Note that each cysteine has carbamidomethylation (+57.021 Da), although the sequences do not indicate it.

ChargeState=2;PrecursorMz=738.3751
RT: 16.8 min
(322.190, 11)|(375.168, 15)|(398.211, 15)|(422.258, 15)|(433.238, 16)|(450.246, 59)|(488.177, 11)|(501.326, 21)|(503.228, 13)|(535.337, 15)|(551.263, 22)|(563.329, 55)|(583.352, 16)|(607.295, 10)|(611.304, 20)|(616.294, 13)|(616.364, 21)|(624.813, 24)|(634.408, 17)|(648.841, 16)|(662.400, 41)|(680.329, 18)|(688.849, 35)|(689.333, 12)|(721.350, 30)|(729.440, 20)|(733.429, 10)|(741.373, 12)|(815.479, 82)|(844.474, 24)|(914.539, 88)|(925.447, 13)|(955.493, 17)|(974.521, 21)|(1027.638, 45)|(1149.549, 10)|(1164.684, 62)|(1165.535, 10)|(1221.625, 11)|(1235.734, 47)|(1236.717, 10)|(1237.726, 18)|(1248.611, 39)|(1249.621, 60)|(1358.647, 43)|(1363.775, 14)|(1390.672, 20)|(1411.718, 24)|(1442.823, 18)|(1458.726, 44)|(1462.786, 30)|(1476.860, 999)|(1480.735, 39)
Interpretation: VQM(ox)QEDDIQLLK
Est. probability: 0.90
Backbone bonds with an ion: 5 of 11 | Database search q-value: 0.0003 | Protein: Echinoderm microtubule-associated protein-like 1 (Eml1, Q05BC3) | Protein's organism: Mus musculus | Measured neutral mass: 1474.736 Da
Fragment annotation:
- y6, 729.440
- y7, 844.474
- y10, 1248.611
- y10²⁺, 624.813
- b3, 375.168
- b4, 503.228
- y10-NH3²⁺, 616.294
- y11-H2O, 1358.647
- y11-NH3²⁺, 680.329
- y10 M+1, 1249.621
Probable second peptide in the scan: LQAHLVAQTNLLR, charge 2, m/z 738.93; its peaks: b4 450.246, b5 563.329, b6 662.400, b7 733.429, y8 914.539, y10 1164.684, y12 1363.775

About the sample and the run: This one is from Mus musculus. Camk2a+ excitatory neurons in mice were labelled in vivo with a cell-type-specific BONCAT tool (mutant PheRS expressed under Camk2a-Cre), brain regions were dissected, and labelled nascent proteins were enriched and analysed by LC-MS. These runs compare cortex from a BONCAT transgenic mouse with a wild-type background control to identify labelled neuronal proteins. The sample: extract: BONCAT-labelled protein enrichment (DBCO beads). Protease used: trypsin. Which instrument? timsTOF Pro.